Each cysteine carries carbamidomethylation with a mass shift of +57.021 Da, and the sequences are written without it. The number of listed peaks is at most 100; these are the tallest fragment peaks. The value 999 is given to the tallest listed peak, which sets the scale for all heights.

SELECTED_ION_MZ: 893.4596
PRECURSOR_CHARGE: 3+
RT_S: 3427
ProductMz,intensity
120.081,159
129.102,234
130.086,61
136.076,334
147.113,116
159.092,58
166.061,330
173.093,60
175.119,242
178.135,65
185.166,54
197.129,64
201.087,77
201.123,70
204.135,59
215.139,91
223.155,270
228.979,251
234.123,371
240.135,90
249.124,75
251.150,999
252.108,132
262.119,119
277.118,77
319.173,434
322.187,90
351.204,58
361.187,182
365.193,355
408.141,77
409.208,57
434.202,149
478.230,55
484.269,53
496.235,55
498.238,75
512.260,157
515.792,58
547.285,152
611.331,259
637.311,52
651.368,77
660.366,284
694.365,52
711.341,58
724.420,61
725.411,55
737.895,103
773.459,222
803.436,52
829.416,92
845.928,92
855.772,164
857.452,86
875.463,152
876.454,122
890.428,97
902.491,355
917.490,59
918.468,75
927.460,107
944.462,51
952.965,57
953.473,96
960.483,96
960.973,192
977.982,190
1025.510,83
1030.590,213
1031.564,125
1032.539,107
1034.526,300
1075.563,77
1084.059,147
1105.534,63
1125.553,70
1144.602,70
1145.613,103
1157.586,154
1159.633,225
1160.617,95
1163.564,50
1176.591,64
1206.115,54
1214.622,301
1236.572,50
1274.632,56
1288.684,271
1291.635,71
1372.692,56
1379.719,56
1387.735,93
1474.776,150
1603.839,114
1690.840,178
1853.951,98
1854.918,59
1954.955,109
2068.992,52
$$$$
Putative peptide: LHNFVLTYSESVEEKEILIN(deam)GSR
Estimated confidence: 99%
Close rivals: -
Modifications: deamidation on N20
Elemental formula: C119H188N30O40
Monoisotopic mass: 2677.3599 Da
Precursor mass error: -1.1 ppm
Bond coverage: 21 of 22
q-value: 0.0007
Measured neutral mass: 2677.357 Da
Stretches of unproven order: G21-S22
Annotated peaks: imm(F) = 120.081; imm(Y) = 136.076; y1 = 175.119; LT-H2O internal = 197.129; LT internal = 215.139; a2 = 223.155; NF-CO internal = 234.123; b2 = 251.150; HN internal = 252.108; NF internal = 262.119; y3 = 319.173; NFV internal = 361.187; b3 = 365.193; y4 = 434.202; a4 = 484.269; b4 = 512.260; y9²⁺ = 515.792; y5 = 547.285; b5 = 611.331; b11-H2O²⁺ = 637.311; y6 = 660.366; y12²⁺ = 694.365; b6 = 724.420; y13²⁺ = 737.895; y7 = 773.459; y15²⁺ = 845.928; y22³⁺ = 855.772; y8 = 902.491; y16-H2O²⁺ = 918.468; y16²⁺ = 927.460; b16-H2O²⁺ = 944.462; b16²⁺ = 953.473; y17²⁺ = 977.982; y18-H2O²⁺ = 1025.510; y9 = 1030.590; y18²⁺ = 1034.526; b9 = 1075.563; y19²⁺ = 1084.059; y20²⁺ = 1157.586; y10 = 1159.633; y21-NH3²⁺ = 1206.115; y21²⁺ = 1214.622; y22-NH3²⁺ = 1274.632; y11 = 1288.684; b11 = 1291.635; b12-H2O = 1372.692; y12 = 1387.735; y13 = 1474.776; y14 = 1603.839; y15 = 1690.840; y17 = 1954.955

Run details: The sample: organism: Metallosphaera javensis; material: whole cells; treatment: none (host monoculture). Proteolytic enzyme: trypsin. Recorded with HCD fragmentation (instrument: Orbitrap Exploris 480).